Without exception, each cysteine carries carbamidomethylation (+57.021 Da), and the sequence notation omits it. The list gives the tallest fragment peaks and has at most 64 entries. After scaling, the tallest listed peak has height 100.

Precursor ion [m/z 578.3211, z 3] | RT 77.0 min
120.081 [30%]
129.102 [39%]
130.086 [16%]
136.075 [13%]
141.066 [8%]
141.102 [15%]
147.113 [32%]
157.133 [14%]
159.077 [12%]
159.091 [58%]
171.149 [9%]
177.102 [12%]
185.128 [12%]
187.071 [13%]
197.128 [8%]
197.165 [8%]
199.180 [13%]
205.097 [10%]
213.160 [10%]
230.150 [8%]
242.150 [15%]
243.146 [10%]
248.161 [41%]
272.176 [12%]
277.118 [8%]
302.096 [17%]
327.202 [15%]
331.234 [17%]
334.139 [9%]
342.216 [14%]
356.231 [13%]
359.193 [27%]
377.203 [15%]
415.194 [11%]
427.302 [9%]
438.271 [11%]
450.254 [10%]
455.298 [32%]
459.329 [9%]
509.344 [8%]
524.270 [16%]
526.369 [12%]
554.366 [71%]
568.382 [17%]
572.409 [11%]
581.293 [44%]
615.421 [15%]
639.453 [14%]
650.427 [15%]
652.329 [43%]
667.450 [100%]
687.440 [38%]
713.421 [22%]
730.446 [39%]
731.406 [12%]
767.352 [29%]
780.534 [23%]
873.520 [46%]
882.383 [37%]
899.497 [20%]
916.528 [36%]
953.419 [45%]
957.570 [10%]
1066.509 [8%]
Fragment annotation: immonium F (120.081), y1-H2O (129.102), y1-NH3 (130.086), y1 (147.113), internal LA-CO (157.133), internal AD-CO (159.077), internal GF-CO (177.102), internal LA (185.128), internal AD (187.071), internal GF (205.097), internal VL (213.160), y2-H2O (230.150), b2 (243.146), y2 (248.161), internal FE (277.118), internal ADD (302.096), internal NVL (327.202), internal GFE (334.139), b3 (342.216), y3-H2O (359.193), y3 (377.203), a4 (427.302), b4-NH3 (438.271), b4 (455.298), y4 (524.270), a5 (526.369), b5 (554.366), y5 (581.293), a6 (639.453), b6-NH3 (650.427), y6 (652.329), b6 (667.450), y7 (767.352), b7 (780.534), y8 (882.383), y9 (953.419), y10 (1066.509)
Matches:
1. KNVLVLLADDAGFETK (99%)
Elemental formula: C78H129N19O25 | Theoretical neutral mass: 1731.9407 Da | Precursor mass error: +0.4 ppm | Intensity explained: 64% | Bonds covered: 14 of 15 | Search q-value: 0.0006 | Protein: Sulfatase N-terminal domain-containing protein (DPMN_027439, A0A9D4RDG2) | Location: 23-38 | Species: Dreissena polymorpha | Termini: one end was not made by the enzyme | Residues whose order the peaks leave open: K1-N2

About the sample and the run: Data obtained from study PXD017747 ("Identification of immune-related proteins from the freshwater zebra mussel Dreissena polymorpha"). The sample material stems from Dreissena polymorpha. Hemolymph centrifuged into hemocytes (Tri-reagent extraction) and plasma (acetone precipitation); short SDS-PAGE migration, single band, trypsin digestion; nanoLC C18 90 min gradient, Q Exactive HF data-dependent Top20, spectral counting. Proteolysis: trypsin. Source instrument: Q Exactive HF.